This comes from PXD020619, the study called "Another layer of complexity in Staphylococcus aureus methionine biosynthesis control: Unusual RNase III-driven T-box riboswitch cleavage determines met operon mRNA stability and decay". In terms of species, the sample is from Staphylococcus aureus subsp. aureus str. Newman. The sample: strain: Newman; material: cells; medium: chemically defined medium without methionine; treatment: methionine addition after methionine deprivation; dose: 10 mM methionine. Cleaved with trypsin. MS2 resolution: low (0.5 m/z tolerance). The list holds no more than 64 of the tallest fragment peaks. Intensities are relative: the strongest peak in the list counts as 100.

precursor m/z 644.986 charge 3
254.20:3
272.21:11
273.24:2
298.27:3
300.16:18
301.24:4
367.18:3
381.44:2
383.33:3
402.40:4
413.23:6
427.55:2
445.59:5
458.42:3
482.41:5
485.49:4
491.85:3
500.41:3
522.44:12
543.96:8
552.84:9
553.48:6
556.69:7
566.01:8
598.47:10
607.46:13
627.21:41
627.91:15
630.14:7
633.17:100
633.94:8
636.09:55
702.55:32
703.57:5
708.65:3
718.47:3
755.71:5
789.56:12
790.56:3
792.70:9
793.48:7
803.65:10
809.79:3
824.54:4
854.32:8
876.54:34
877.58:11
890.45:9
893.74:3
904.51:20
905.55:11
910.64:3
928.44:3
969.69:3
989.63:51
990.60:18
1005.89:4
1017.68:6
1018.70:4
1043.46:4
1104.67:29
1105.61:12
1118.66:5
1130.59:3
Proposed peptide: WSIHTDTSDSTGYTLLK[Label:13C(6)15N(2)] (0.60)
Observed mass: 1931.936 Da
Identified fragments: 381.44 = y3, 482.41 = y4, 702.55 = y6, 803.65 = y7, 928.44 = b8, 1043.46 = b9, 522.44 = b9^2, 1130.59 = b10, 566.01 = b10^2, 636.09 = b12-H2O^2, 607.46 = b5-H2O or b11-H2O^2, 703.57 = y6 isotope